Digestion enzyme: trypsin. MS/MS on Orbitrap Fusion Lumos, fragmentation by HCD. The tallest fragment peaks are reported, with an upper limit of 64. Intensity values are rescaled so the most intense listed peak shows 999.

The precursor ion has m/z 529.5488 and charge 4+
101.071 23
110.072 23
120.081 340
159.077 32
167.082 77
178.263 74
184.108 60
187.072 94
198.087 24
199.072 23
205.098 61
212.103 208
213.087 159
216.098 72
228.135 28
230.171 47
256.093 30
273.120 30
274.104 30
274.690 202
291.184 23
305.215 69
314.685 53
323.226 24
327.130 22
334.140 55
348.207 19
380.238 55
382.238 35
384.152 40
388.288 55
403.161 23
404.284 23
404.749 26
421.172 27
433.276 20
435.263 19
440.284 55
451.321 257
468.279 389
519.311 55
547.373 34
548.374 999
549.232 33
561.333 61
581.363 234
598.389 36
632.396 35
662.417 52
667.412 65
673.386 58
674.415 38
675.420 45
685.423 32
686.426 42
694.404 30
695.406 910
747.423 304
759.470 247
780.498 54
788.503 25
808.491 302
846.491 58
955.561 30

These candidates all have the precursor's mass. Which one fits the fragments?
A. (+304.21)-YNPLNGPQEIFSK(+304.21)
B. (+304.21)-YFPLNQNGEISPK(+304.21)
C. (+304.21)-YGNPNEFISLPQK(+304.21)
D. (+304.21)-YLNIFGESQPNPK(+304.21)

D, that is, (+304.21)-YLNIFGESQPNPK(+304.21). The b and y ion matches total 3 for A, 4 for B, 2 for C and 11 for D.

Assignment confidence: 0.99
Peaks accounted for:
m/z 548.374: y2
m/z 695.406: b3
m/z 468.279: b1
m/z 120.081: imm. F
m/z 808.491: b4
m/z 451.321: y1
m/z 759.470: y4
m/z 581.363: b2
m/z 212.103: int. PN
m/z 274.690: y2++
m/z 187.072: int. GE
m/z 216.098: int. SQ
m/z 305.215: cleaved tag
m/z 667.412: a3
m/z 205.098: int. FG
m/z 184.108: int. PN-CO
m/z 440.284: a1
m/z 380.238: y4++
m/z 334.140: int. FGE
m/z 780.498: a4
m/z 662.417: y3
m/z 159.077: int. GE-CO
m/z 256.093: int. GES-H2O
m/z 274.104: int. GES
m/z 955.561: b5
m/z 228.135: int. LN
m/z 421.172: int. FGES
m/z 198.087: int. SQ-H2O
m/z 101.071: imm. Q